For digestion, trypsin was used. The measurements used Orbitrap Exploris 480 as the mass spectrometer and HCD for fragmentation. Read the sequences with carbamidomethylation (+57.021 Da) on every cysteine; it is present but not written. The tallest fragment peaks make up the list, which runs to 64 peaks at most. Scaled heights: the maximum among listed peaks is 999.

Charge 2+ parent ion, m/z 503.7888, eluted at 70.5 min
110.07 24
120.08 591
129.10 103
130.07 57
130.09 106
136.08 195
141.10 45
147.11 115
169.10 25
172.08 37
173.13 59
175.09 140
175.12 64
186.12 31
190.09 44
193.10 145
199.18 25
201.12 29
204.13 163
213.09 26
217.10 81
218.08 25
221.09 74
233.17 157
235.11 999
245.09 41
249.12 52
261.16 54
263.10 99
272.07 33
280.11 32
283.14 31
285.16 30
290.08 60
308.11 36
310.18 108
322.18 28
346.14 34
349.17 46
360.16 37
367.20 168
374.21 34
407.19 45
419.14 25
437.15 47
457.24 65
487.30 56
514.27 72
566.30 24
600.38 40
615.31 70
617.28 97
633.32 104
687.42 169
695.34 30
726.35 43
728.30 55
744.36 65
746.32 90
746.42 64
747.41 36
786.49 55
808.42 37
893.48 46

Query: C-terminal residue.
Arginine [R].

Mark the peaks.
136.08 -> imm(Y) | 175.12 -> y1+ | 193.10 -> a2+ | 221.09 -> b2+ | 374.21 -> y3+ | 407.19 -> b4+ | 487.30 -> y4+ | 600.38 -> y5+ | 687.42 -> y6+ | 786.49 -> y7+

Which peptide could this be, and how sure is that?
GYVSLLAQR (near certain, 99%)

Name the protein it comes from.
UDP-glucuronosyltransferase (UGT2, B5AU20), residues 41 to 49; number of other genes with the same peptide: 1.

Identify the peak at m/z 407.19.
You are looking at b4+ at m/z 407.19, which corresponds to the first 4 residues (GYVS), charge 1+.

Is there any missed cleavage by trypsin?
There are none.

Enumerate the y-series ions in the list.
y1, y3, y4, y5, y6 and y7.